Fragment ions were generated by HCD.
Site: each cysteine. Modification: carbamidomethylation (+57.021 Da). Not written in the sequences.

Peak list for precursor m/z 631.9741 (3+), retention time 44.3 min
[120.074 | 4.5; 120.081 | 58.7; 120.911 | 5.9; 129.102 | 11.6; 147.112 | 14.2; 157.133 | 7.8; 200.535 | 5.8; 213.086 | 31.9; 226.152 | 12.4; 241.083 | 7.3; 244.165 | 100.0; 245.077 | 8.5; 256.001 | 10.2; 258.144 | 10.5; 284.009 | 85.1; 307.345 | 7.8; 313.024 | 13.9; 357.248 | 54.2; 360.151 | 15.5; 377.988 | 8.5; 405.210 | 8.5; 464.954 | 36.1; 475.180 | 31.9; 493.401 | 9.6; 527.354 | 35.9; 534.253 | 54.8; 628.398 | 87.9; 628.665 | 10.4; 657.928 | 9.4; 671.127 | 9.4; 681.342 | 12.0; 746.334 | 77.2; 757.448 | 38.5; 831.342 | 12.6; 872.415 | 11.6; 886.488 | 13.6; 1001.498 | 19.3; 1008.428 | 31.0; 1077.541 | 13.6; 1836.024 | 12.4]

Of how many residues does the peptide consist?
It contains 16 residues.

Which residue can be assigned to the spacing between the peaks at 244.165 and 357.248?
Here the gap is 113.083, a match for leucine or isoleucine (L/I) with its residue mass of 113.084.

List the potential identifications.
KEEFPDFDEETGILPK [0.99]

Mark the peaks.
120.081	immonium F
129.102	y1-H2O
147.112	y1
213.086	internal-PD
226.152	y2-H2O
244.165	y2
245.077	internal-DE
258.144	b2
357.248	y3
360.151	internal-FPD
475.180	internal-PDFD
527.354	y5
534.253	b4
628.398	y6
746.334	b6
757.448	y7
886.488	y8
1008.428	b8

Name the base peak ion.
At m/z 244.165 the ion is y2, which denotes the last 2 residues (PK), charge 1+.

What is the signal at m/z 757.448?
It is y7 at m/z 757.448: the last 7 residues (ETGILPK), charge 1+.

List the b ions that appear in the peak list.
b2, b4, b6 and b8.